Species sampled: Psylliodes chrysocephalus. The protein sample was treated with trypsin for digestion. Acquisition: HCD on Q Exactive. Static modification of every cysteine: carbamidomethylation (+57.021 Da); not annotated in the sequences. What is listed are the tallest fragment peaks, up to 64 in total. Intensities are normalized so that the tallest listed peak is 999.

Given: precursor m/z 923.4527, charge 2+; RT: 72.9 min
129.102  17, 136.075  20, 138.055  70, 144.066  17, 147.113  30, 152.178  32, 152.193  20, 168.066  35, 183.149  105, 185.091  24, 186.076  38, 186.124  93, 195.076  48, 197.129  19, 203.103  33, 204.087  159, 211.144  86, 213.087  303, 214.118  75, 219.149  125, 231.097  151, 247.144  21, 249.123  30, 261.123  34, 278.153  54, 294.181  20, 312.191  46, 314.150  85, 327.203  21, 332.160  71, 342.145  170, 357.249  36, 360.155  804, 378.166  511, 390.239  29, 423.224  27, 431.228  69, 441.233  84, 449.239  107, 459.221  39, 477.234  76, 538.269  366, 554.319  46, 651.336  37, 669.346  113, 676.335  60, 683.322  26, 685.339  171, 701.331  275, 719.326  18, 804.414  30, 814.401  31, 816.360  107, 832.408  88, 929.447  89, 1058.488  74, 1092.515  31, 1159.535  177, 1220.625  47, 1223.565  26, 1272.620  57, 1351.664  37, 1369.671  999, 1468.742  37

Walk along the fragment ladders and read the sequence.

The 2+ precursor ion, m/z 923.4527, has neutral mass 1844.891 Da.

In the y series, reading runs from the C-terminus and begins at water plus a proton (19.018):
y1 147.113: +128.095 = K
y2 278.153: +131.040 = M
y4 538.269: +260.116 = possibly L/I + M(+15.99), or P + Y
y5 701.331: +163.062 = Y
y6 816.360: +115.029 = D
y7 929.447: +113.087 = L/I
y8 1058.488: +129.041 = E
y9 1159.535: +101.047 = T
y10 1272.620: +113.085 = L/I
y11 1369.671: +97.051 = P
y12 1468.742: +99.071 = V
End of the y ladder to MH+: 377.16 = an unread stretch

We read the b series from the N-terminus, starting from a proton (1.007):
b2 231.097: +230.090 = possibly E + T, or M + V
b3 378.166: +147.069 = F
b4 477.234: +99.068 = V

What the steps support is <230.090>FVPLTELDY<260.116>MK; they leave the rest open. Mass does not tell L from I, so L stands for either.

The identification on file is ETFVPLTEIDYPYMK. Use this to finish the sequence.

230.090 = ET (calculated 230.090)
260.116 = PY (calculated 260.116)
Total: 1844.891 Da calculated, 1844.891 Da from the precursor.

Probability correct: 99%
Peak identities: 129.102 y1-H2O; 136.075 immonium Y; 147.113 y1; 183.149 PL-CO internal; 197.129 VP internal; 203.103 a2; 211.144 PL internal; 213.087 b2-H2O; 219.149 FV-CO internal; 231.097 b2; 247.144 FV internal; 249.123 TF internal; 261.123 YP internal; 278.153 y2; 294.181 PLT-H2O internal; 312.191 PLT internal; 360.155 b3-H2O; 378.166 b3; 441.233 PLTE internal; 449.239 a4; 459.221 b4-H2O; 477.234 b4; 538.269 y4; 554.319 PLTEI internal; 669.346 PLTEID internal; 676.335 y11-H2O^2+; 685.339 y11^2+; 701.331 y5; 816.360 y6; 929.447 y7; 1058.488 y8; 1159.535 y9; 1272.620 y10; 1351.664 y11-H2O; 1369.671 y11; 1468.742 y12